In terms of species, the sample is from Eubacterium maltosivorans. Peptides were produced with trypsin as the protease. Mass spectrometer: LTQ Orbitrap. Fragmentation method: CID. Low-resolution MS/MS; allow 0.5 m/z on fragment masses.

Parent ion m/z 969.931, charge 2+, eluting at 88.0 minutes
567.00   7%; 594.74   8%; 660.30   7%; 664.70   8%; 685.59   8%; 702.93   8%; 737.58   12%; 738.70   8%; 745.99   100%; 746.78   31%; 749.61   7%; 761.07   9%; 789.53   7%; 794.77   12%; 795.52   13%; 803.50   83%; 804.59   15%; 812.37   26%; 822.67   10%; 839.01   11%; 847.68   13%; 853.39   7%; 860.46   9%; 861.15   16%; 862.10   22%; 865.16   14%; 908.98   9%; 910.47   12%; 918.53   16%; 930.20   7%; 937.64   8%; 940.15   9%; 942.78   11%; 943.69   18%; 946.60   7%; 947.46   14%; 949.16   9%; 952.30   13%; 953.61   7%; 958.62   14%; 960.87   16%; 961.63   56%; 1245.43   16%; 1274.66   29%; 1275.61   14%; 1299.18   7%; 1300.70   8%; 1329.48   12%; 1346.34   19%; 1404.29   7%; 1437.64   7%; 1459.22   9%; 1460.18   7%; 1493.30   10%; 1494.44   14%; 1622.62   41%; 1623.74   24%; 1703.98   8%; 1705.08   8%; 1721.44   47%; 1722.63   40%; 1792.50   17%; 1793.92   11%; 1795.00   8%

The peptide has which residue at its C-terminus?
It is lysine (K).

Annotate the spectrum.
1274.66 y10 | 745.99 y12^2 +SE | 803.50 y13^2 +D | 812.37 b7 | 1245.43 b10 +NRY | 1346.34 b11 +T | 1622.62 b13 +FE | 1721.44 b14 +V | 1792.50 b15 +A | 1329.48 b11-NH3 | 960.87 parent-H2O^2 | 1275.61 y10+i | 1623.74 b13+i | 1722.63 b14+i

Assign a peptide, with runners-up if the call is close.
SMDDSEFNRYTFEVAK [almost certain]

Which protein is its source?
Large ribosomal subunit protein uL23 (rplW, A0A4P9C8C2), residues 17 to 32.

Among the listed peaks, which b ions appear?
b7, b10, b11, b13, b14 and b15.

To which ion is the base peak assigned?
The ion observed at m/z 745.99 is y12^2. It represents the last 12 residues (SEFNRYTFEVAK), charge 2+.